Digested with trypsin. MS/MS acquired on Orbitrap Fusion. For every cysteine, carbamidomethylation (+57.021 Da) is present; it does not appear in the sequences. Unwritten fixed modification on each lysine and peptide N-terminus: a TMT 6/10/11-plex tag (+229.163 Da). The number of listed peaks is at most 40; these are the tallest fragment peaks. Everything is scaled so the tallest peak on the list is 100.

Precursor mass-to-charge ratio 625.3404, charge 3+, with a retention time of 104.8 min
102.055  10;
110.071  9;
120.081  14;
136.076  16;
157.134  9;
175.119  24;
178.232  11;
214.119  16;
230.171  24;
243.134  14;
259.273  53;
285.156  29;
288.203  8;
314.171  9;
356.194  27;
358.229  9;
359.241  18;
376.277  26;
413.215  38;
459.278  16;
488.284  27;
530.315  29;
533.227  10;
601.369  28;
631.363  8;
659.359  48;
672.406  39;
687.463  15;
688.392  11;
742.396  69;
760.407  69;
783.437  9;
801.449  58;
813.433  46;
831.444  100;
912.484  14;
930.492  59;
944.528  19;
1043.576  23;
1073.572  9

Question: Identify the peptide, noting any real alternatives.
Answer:
1) QTAETALEEALEALR: 99%

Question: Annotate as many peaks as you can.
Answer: imm. E 102.06, y1+ 175.12, cleaved tag 230.17, internal LE 243.13, y2+ 288.20, internal ALE 314.17, b1+ 358.23, y3+ 359.24, b2+ 459.28, y4+ 488.28, b3+ 530.32, y5+ 601.37, a4+ 631.36, b4+ 659.36, y6+ 672.41, b5-H2O+ 742.40, b5+ 760.41, y7-H2O+ 783.44, y7+ 801.45, b6-H2O+ 813.43, b6+ 831.44, y8-H2O+ 912.48, y8+ 930.49, b7+ 944.53, y9+ 1043.58, b8+ 1073.57

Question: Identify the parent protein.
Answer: Holliday junction branch migration complex subunit RuvA (ruvA, O05392), residues 150 to 164.

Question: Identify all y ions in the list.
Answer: y1, y2, y3, y4, y5, y6, y7, y8 and y9.

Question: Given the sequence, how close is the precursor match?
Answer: theoretical_mz=625.3405; error=-0.1 ppm.